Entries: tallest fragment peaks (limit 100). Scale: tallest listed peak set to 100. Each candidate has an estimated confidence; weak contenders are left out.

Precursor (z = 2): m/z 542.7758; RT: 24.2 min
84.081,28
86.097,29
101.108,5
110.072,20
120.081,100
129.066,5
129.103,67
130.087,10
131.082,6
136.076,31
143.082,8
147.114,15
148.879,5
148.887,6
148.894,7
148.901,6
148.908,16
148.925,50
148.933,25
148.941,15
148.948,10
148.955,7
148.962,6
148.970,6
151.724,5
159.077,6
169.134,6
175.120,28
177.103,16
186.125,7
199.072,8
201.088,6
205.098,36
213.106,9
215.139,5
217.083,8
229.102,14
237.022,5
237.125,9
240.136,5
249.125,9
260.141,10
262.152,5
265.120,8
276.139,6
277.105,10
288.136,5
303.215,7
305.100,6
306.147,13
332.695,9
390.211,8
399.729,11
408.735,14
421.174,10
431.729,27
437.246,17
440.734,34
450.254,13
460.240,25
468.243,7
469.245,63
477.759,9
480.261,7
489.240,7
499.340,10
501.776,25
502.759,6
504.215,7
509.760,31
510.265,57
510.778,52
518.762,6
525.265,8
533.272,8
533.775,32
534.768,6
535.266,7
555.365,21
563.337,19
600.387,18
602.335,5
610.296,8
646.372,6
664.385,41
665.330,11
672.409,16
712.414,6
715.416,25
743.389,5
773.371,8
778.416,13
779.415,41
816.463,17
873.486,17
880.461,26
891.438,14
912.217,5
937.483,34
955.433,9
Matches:
- FGTDTLM[+15.9949]KR - high
Modifications: oxidation on M7
Formula: C46H77N13O15S
Mass error: -1.1 ppm
Backbone bonds with an ion: 8 of 8
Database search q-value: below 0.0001
Protein: GTPase Era (era, A0A2D3LJE4)
Protein positions: 154-162
Annotated peaks:
y1 +R: 175.120
y2 +K: 303.215
y3 +M[+15.9949]: 450.254
y4 +L: 563.337
y5 +T: 664.385
y5^2: 332.695
y6 +D: 779.415
y6^2: 390.211
y7 +T: 880.461
y7^2: 440.734
y8 +G: 937.483
y8^2: 469.245
b2 +FG: 205.098
b3 +T: 306.147
b4 +D: 421.174
y4-64: 499.340
y5-64: 600.387
y5-18: 646.372
y6-64: 715.416
y7-64: 816.463
y7-64^2: 408.735
y7-18^2: 431.729
y8-64: 873.486
y8-64^2: 437.246
y8-18^2: 460.240
b3-18: 288.136
b5-18: 504.215
a2: 177.103
prec-64^2: 510.778
prec-18^2: 533.775
K-17 immonium: 84.081
L/I immonium: 86.097
K immonium: 101.108
F immonium: 120.081

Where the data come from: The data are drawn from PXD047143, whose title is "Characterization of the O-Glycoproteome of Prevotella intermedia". Sample source (organism): Prevotella intermedia ATCC 25611 = DSM 20706. The proteins had been digested by trypsin. Instrument: Orbitrap Fusion Lumos.